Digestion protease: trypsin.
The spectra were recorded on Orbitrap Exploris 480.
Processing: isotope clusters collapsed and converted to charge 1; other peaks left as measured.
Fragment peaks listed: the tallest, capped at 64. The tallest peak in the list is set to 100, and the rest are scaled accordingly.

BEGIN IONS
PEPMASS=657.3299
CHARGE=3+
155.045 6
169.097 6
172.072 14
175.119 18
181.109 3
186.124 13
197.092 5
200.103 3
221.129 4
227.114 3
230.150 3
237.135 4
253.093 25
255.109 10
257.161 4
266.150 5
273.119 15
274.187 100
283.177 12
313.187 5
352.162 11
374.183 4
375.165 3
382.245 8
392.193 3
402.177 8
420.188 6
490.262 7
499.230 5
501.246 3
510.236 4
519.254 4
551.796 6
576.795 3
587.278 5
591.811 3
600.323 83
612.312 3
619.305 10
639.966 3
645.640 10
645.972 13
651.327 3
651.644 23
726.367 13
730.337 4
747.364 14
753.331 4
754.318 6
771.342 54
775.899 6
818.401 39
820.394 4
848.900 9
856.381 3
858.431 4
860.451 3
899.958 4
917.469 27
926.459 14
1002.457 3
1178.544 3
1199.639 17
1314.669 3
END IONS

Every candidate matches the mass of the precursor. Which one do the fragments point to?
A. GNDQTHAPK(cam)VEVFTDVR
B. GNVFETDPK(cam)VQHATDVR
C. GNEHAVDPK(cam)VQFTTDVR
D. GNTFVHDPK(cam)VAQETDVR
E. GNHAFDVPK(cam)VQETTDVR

Which one? D, GNTFVHDPK(cam)VAQETDVR. How many b and y ions does each candidate match? 6 for A, 6 for B, 7 for C, 23 for D and 6 for E.

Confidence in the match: very likely, 90%
Peak annotations: b(2)-NH3 = 155.045; b(2) = 172.072; y(1) = 175.119; int(AQ) = 200.103; int(VH) = 237.135; int(HD) = 253.093; b(3)-H2O = 255.109; y(2)-NH3 = 257.161; b(3) = 273.119; y(2) = 274.187; int(PK(cam)) = 283.177; int(VHD) = 352.162; y(6) 2+ = 374.183; int(PK(cam)V) = 382.245; a(4) = 392.193; b(4)-H2O = 402.177; b(4) = 420.188; y(4) = 490.262; int(FVHD) = 499.230; b(5)-H2O = 501.246; b(5) = 519.254; y(9) 2+ = 551.796; b(10) 2+ = 576.795; y(10)-NH3 2+ = 591.811; y(10) 2+ = 600.323; b(11) 2+ = 612.312; y(5) = 619.305; parent-H2O 3+ = 651.327; y(12) 2+ = 726.367; y(6)-NH3 = 730.337; y(6) = 747.364; b(7)-H2O = 753.331; b(7)-NH3 = 754.318; b(7) = 771.342; y(13) 2+ = 775.899; y(7) = 818.401; b(15) 2+ = 848.900; y(15) 2+ = 899.958; y(8) = 917.469; y(10) = 1199.639; y(11) = 1314.669